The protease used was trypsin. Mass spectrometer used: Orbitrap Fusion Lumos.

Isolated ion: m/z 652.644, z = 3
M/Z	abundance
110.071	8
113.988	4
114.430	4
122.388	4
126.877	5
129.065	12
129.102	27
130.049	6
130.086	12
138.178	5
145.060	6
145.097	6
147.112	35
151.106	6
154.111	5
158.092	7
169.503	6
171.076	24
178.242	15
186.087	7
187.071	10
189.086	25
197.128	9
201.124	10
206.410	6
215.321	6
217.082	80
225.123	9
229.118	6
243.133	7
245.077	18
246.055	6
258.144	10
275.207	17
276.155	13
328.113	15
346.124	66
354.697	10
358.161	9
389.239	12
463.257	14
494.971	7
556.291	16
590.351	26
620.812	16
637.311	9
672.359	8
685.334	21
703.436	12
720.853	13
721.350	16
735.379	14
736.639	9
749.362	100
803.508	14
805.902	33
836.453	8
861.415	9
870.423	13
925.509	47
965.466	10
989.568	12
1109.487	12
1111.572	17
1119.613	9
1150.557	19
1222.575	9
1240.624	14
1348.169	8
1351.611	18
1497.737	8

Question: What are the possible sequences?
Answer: TDELGAEEGEPRPADIEK
Certainty: high
Could also be: none close

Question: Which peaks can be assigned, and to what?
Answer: int(GA) 129.065; y1-H2O 129.102; y1-NH3 130.086; y1 147.112; int(EG) 187.071; a2 189.086; int(DI-CO) 201.124; b2 217.082; int(EL-H2O) 225.123; int(DI) 229.118; int(EL) 243.133; int(DE) 245.077; y2-H2O 258.144; y2 276.155; b3-H2O 328.113; b3 346.124; int(DEL) 358.161; y3 389.239; y8^2 463.257; y10^2 556.291; y11^2 620.812; y6 672.359; y12^2 685.334; y13^2 720.853; y13^2 M+1 721.350; y14^2 749.362; y15^2 805.902; y16-H2O^2 861.415; y16^2 870.423; y8 925.509; y10 1111.572; y11 1240.624

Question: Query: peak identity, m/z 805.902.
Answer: m/z 805.902 is due to y15^2, that is, the last 15 residues (LGAEEGEPRPADIEK), charge 2+.